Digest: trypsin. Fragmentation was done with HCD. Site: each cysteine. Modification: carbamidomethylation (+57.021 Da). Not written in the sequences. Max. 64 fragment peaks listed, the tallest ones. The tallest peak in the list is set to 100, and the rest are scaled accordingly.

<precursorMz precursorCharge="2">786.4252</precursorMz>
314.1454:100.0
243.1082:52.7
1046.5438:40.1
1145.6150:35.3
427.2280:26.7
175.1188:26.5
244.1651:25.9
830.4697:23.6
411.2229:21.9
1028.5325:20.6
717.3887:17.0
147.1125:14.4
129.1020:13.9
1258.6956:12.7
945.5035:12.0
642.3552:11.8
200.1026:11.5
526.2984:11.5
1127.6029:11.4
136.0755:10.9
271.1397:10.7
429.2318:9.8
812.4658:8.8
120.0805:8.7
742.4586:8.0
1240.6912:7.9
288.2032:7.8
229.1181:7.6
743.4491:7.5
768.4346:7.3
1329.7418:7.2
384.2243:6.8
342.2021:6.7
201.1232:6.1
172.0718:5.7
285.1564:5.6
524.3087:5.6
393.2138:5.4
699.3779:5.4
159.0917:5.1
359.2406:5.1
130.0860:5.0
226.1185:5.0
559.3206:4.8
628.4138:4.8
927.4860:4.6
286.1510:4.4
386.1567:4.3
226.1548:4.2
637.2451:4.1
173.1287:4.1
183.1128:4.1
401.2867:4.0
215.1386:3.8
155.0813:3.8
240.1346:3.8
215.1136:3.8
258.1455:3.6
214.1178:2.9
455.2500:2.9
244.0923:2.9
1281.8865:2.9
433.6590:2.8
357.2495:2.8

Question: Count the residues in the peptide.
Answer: Residues: 15.

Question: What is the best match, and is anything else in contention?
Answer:
1. (+43.01)-AQALVTDLGTAELAR [almost certain, 99%]

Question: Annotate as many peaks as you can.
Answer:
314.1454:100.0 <b_3>
243.1082:52.7 <b_2>
1046.5438:40.1 <y_10>
1145.6150:35.3 <y_11>
427.2280:26.7 <b_4>
175.1188:26.5 <y_1>
244.1651:25.9 <?>
830.4697:23.6 <y_8>
411.2229:21.9 <?>
1028.5325:20.6 <y_10-H2O>
717.3887:17.0 <y_7>
147.1125:14.4 <?>
129.1020:13.9 <?>
1258.6956:12.7 <y_12>
945.5035:12.0 <y_9>
642.3552:11.8 <y_6-H2O>
200.1026:11.5 <QA internal>
526.2984:11.5 <b_5>
1127.6029:11.4 <y_11-H2O>
136.0755:10.9 <?>
271.1397:10.7 <?>
429.2318:9.8 <LVTD internal>
812.4658:8.8 <y_8-H2O>
120.0805:8.7 <?>
742.4586:8.0 <?>
1240.6912:7.9 <y_12-H2O>
288.2032:7.8 <?>
229.1181:7.6 <DL internal>
743.4491:7.5 <?>
768.4346:7.3 <?>
1329.7418:7.2 <y_13>
384.2243:6.8 <?>
342.2021:6.7 <?>
201.1232:6.1 <VT internal>
172.0718:5.7 <?>
285.1564:5.6 <?>
524.3087:5.6 <?>
393.2138:5.4 <?>
699.3779:5.4 <y_7-H2O>
159.0917:5.1 <?>
359.2406:5.1 <y_3>
130.0860:5.0 <?>
226.1185:5.0 <?>
559.3206:4.8 <y_5>
628.4138:4.8 <?>
927.4860:4.6 <y_9-H2O>
286.1510:4.4 <a_3>
386.1567:4.3 <?>
226.1548:4.2 <?>
637.2451:4.1 <?>
173.1287:4.1 <VT-CO internal>
183.1128:4.1 <VT-H2O internal>
401.2867:4.0 <?>
215.1386:3.8 <?>
155.0813:3.8 <?>
240.1346:3.8 <?>
215.1136:3.8 <a_2>
258.1455:3.6 <?>
214.1178:2.9 <?>
455.2500:2.9 <?>
244.0923:2.9 <?>
1281.8865:2.9 <?>
433.6590:2.8 <?>
357.2495:2.8 <?>